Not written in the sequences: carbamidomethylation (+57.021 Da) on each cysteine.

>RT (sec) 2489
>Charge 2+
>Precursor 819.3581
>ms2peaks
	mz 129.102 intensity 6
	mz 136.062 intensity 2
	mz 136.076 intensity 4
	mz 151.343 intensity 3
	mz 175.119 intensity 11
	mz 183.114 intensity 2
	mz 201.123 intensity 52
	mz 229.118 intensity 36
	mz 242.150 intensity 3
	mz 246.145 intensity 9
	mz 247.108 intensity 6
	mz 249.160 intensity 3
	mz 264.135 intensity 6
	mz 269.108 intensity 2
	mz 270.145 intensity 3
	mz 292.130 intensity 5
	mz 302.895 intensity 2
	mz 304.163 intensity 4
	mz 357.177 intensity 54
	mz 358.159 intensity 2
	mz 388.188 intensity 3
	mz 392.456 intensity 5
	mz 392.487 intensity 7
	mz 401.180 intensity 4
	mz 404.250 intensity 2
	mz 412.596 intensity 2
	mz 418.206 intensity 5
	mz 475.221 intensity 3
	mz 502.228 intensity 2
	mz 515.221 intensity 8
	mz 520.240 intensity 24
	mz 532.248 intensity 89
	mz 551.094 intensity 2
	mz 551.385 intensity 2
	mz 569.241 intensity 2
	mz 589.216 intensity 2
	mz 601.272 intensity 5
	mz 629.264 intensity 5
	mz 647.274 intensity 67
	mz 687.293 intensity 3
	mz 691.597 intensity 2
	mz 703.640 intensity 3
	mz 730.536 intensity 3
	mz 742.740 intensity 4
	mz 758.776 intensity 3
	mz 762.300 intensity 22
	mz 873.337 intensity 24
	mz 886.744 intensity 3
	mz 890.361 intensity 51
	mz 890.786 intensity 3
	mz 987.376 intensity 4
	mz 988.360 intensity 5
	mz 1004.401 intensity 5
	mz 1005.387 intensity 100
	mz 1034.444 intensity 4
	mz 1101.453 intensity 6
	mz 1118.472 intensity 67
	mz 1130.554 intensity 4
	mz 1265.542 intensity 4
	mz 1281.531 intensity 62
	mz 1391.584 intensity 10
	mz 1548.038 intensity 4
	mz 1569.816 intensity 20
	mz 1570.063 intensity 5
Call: DLQYIDQDN[Deamidated]NNER
Match confidence: high
Elemental formula: C66H100N20O29
Calculated monoisotopic mass: 1636.6965 Da
Mass error: +3.1 ppm
Intensity explained: 83%
Neutral mass: 1636.702 Da
Stretches of unproven order: D1-L2
Fragment matches: imm. Y 136.076; y1+ 175.119; a2+ 201.123; b2+ 229.118; int LQ 242.150; int QY-CO 264.135; int QY 292.130; y2+ 304.163; b3+ 357.177; y3-NH3+ 401.180; y3+ 418.206; b4-H2O+ 502.228; y4-NH3+ 515.221; b4+ 520.240; y4+ 532.248; y5-H2O+ 629.264; y5+ 647.274; y6+ 762.300; y7-NH3+ 873.337; y7+ 890.361; y8-H2O+ 987.376; y8-NH3+ 988.360; y8+ 1005.387; y9-NH3+ 1101.453; y9+ 1118.472; y10+ 1281.531; y11-H2O+ 1391.584

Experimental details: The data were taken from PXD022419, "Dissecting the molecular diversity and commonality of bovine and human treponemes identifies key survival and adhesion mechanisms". Experimental condition: organism: Treponema phagedenis; material: cell pellet. The digesting enzyme was trypsin. The mass spectrometer used for acquisition was Q Exactive.